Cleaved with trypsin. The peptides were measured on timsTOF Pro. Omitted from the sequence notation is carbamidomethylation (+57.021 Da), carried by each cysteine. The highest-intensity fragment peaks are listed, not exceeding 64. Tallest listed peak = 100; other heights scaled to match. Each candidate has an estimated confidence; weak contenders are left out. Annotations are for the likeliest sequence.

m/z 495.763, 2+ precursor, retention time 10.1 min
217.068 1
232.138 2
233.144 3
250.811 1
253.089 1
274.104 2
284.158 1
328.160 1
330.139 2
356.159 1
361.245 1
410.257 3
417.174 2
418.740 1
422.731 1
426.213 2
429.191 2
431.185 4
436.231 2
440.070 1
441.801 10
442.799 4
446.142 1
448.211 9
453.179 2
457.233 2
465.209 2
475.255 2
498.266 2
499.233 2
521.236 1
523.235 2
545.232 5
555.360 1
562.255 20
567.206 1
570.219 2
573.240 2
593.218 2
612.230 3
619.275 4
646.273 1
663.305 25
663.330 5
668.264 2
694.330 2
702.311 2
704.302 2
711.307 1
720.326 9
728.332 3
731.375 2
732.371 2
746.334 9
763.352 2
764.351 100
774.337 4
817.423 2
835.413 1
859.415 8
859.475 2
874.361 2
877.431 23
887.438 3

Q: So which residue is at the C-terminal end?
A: Arginine, i.e. R.

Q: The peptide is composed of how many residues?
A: It has 9 residues.

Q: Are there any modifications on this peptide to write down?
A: No modification to report.

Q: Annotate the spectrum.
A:
232.138: y2+
274.104: int(TDG)
330.139: y3-NH3+
431.185: y4-NH3+
448.211: y4+
545.232: y5-NH3+
562.255: y5+
646.273: y6-NH3+
663.305: y6+
746.334: y7-H2O+
764.351: y7+
859.415: y8-H2O+
877.431: y8+

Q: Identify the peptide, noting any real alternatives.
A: ILTTNTDGR 99%